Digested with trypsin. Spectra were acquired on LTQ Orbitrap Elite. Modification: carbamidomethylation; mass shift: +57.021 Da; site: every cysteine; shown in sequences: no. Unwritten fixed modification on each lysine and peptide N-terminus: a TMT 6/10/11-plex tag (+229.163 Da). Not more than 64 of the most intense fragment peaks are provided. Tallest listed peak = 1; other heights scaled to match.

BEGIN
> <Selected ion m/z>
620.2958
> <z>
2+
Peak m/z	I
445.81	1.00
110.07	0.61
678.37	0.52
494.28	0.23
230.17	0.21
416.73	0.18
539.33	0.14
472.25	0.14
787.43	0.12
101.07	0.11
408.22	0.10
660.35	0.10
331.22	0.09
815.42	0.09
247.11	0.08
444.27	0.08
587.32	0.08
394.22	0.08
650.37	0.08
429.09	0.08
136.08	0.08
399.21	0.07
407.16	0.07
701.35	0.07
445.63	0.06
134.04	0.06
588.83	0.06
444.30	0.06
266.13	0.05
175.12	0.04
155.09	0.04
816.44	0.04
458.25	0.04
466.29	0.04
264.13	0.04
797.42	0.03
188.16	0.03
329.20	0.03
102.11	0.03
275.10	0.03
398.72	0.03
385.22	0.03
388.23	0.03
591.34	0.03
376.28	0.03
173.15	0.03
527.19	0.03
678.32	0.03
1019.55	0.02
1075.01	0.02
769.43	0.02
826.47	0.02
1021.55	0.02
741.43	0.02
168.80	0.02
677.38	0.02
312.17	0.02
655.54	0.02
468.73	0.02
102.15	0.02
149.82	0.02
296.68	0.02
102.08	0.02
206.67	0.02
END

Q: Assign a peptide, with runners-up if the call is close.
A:
1. TYPSHQYD, probability 0.99

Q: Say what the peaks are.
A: {"Imm-Q": 101.07, "Imm-H": 110.07, "y1+": 134.04, "Imm-Y": 136.08, "tag ion": 230.17, "b1+": 331.22, "b5-H2O++": 399.21, "y3-H2O+": 407.16, "b5++": 408.22, "a2+": 466.29, "b6++": 472.25, "b2+": 494.28, "b3+": 591.34, "a4+": 650.37, "b4-H2O+": 660.35, "b4+": 678.37, "a5+": 787.43, "b5+": 815.42}